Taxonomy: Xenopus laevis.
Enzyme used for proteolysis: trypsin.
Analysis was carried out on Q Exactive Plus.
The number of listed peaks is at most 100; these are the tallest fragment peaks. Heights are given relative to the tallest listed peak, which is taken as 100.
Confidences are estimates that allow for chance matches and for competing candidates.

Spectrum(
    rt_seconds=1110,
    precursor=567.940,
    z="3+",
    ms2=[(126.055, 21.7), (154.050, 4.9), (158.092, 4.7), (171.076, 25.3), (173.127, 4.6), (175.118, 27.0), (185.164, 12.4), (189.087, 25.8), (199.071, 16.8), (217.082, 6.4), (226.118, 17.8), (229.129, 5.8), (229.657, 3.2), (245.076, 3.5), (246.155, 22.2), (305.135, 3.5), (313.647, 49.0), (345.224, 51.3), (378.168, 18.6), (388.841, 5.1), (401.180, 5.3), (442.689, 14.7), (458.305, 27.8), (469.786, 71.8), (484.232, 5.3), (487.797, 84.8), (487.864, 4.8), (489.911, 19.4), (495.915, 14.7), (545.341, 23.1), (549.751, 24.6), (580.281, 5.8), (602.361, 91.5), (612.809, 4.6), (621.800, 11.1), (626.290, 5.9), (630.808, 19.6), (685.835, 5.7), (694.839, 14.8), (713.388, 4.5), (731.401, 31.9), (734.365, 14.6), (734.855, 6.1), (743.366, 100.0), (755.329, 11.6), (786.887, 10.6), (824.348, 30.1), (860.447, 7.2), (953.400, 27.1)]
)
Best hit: ESPQREDEEGSLVAR
ID confidence: very strong
Mods: none | Formula: C68H112N22O29 | Bond coverage: 12 of 14 | Precursor neutral mass: 1700.798 Da | Order taken from the database: R5-D7
Ion assignments: 158.092 y_1-17, 175.118 y_1, 189.087 a_2, 199.071 b_2-18, 217.082 b_2, 226.118 int PQ, 229.129 y_2-17, 229.657 y_4^2, 245.076 int ED, 246.155 y_2, 345.224 y_3, 401.180 int RED, 458.305 y_4, 495.915 y_13^3, 545.341 y_5, 580.281 b_5-18, 602.361 y_6, 621.800 y_11-18^2, 626.290 int PQRED, 630.808 y_11^2, 685.835 y_12-18^2, 694.839 y_12^2, 713.388 y_7-18, 731.401 y_7, 734.365 y_13-18^2, 734.855 y_13-17^2, 743.366 y_13^2, 755.329 int PQREDE, 786.887 y_14^2, 824.348 b_7-18, 860.447 y_8, 953.400 b_8-18